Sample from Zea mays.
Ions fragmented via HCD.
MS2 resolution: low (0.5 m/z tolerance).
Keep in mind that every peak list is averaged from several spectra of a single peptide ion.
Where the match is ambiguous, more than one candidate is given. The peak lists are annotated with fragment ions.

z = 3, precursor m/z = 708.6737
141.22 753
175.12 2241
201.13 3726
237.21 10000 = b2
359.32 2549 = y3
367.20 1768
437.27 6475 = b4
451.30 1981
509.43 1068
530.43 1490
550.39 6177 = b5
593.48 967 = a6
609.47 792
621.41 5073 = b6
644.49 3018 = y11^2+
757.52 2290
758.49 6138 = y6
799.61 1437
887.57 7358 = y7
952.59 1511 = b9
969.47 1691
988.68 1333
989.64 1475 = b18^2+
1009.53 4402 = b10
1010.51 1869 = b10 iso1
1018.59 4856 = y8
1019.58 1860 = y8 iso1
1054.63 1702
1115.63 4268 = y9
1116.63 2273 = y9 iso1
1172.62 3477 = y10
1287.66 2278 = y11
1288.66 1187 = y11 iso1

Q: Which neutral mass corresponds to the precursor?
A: In daltons, 2122.999, from (m/z − 1.00728) × 3.

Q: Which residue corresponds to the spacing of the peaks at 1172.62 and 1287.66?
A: The interval measures 115.04 and matches aspartate (D), residue mass 115.03.

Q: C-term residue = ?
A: K, that is, lysine.

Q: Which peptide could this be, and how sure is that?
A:
1. VHEAIASEDGPMEDFHVLK | 0.99

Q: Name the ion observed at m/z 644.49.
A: The annotation at m/z 644.49 is y11^2+, which stands for the last 11 residues (DGPMEDFHVLK), charge 2+.